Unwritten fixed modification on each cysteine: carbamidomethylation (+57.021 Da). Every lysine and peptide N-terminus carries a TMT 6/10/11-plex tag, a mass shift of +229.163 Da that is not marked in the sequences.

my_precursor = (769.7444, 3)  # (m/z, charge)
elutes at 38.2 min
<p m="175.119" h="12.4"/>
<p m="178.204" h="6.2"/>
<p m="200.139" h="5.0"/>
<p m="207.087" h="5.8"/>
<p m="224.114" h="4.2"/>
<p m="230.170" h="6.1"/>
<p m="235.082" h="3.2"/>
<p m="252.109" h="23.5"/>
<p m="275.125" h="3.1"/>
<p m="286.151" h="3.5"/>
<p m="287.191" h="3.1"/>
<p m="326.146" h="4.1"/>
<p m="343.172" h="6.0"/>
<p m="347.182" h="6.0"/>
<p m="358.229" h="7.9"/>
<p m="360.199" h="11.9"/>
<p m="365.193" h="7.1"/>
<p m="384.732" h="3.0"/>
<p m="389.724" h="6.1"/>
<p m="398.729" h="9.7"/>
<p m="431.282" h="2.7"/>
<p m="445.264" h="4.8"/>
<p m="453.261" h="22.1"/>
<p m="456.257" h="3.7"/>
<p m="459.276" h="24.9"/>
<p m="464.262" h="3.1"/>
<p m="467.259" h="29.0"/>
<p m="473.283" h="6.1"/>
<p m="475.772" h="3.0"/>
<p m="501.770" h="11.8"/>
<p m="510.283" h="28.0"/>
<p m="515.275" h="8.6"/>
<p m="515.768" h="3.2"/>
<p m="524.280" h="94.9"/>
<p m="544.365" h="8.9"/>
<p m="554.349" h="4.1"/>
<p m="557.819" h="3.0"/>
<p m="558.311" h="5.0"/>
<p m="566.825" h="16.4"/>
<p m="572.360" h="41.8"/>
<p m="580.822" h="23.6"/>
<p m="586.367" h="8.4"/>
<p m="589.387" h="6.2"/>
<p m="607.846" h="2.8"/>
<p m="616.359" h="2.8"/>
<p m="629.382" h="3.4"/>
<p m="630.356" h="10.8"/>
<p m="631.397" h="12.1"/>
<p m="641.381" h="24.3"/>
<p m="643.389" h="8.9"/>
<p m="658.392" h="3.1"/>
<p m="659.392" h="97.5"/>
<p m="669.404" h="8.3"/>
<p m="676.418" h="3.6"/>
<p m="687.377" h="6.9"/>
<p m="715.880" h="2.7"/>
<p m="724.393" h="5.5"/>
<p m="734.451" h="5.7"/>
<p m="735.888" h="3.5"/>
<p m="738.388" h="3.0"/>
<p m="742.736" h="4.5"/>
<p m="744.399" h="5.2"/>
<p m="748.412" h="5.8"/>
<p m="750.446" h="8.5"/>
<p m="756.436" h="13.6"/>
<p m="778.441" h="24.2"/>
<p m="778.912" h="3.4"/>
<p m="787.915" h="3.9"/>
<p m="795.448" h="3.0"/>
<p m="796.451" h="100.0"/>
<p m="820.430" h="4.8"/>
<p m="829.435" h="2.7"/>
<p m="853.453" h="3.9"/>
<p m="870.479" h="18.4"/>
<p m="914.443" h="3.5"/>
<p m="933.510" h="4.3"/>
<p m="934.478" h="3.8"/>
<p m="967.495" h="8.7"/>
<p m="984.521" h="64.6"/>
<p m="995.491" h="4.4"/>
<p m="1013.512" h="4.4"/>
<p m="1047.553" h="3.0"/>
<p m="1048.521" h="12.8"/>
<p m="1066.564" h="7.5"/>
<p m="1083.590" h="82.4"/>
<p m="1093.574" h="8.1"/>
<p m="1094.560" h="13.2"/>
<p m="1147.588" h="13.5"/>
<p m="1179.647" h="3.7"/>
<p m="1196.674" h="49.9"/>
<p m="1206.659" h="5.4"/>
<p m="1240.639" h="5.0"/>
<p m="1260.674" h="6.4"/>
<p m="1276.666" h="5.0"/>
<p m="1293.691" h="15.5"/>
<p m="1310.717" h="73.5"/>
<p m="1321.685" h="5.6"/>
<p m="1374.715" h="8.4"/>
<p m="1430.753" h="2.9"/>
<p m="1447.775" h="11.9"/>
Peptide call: GATLSHHNIVNNSM[+15.9949]LIGQR
Est. probability: 99%
PTMs: oxidation on M14
Elemental formula: C94[13C]4H164N31[15N]O30S
Precursor mass error: -0.1 ppm
Matched intensity: 78%
Bonds covered: 17 of 18
Species: Mus musculus
Identified fragments: y1 at 175.12 | HN-CO internal at 224.11 | cleaved tag at 230.17 | HN internal at 252.11 | HH internal at 275.13 | y2-NH3 at 286.15 | b1 at 287.19 | y3-NH3 at 343.17 | b2 at 358.23 | y3 at 360.20 | HNI internal at 365.19 | b6-H2O^2 at 389.72 | b6^2 at 398.73 | a3 at 431.28 | y4-NH3 at 456.26 | b3 at 459.28 | HNIV internal at 464.26 | b7^2 at 467.26 | y4 at 473.28 | b8-H2O^2 at 515.28 | b8-NH3^2 at 515.77 | b8^2 at 524.28 | a4 at 544.37 | b4-H2O at 554.35 | b4 at 572.36 | b9^2 at 580.82 | y5 at 586.37 | b10^2 at 630.36 | a5 at 631.40 | b5-H2O at 641.38 | b5 at 659.39 | y6-CH4SO at 669.40 | b11^2 at 687.38 | b12-NH3^2 at 735.89 | b12^2 at 744.40 | precursor-CH4SO^3 at 748.41 | y7-CH4SO at 756.44 | b6-H2O at 778.44 | b13-H2O^2 at 778.91 | b13^2 at 787.92 | b6 at 796.45 | y7 at 820.43 | y8-CH4SO at 870.48 | b7 at 933.51 | y8 at 934.48 | y9-CH4SO at 984.52 | b8 at 1047.55 | y9 at 1048.52 | y10-CH4SO at 1083.59 | y10 at 1147.59 | y11-CH4SO at 1196.67 | y11 at 1260.67 | y12-CH4SO at 1310.72 | y12 at 1374.72 | y13-CH4SO at 1447.78

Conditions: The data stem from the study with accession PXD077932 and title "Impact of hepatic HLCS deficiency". Taxonomy: Mus musculus. Recorded for this sample: run type: fraction series; material: liver; genotype: Hlcs floxed; time: 24 h fasted; tmt mix: eGFP-injected control and iCre-injected Hlcs liver knockout; fraction: 4. Proteolytic enzyme: trypsin. The fragmentation method was HCD, and the measurements were made on Orbitrap Fusion Lumos.